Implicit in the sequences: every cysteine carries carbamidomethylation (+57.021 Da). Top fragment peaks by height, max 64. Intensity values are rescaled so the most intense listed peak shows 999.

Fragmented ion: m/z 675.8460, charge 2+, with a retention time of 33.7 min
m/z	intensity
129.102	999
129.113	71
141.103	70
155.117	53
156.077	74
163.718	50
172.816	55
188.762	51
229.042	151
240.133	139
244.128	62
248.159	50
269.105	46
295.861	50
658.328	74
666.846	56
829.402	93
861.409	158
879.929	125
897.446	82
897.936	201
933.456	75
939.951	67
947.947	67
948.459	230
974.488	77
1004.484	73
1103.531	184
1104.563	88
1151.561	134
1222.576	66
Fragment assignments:
248.159  y2 +KT
933.456  y8
1004.484  y9 +A
1151.561  y10 +F
1222.576  y11 +A
861.409  b8
974.488  b9 +L
1103.531  b10 +E
666.846  prec-H2O 2+
Peptide: KAFAAQEDLEKT
How sure: confident, 99%
Other possibilities: none
Mods: none
Mass error: -3.9 ppm
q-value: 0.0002
Protein: Radixin (RDX, P35241)
Organism: Homo sapiens
Observed mass: 1349.677 Da
Residues whose order the peaks leave open: A5-D8, K11-T12

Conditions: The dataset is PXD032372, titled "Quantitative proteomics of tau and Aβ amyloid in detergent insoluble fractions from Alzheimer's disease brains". The sample is from Homo sapiens. Conditions of this sample: material: frontal cortex; clinical group: Alzheimer's disease. Enzyme used for proteolysis: Lys-N. Spectra were acquired by HCD fragmentation; the instrument was Orbitrap Eclipse.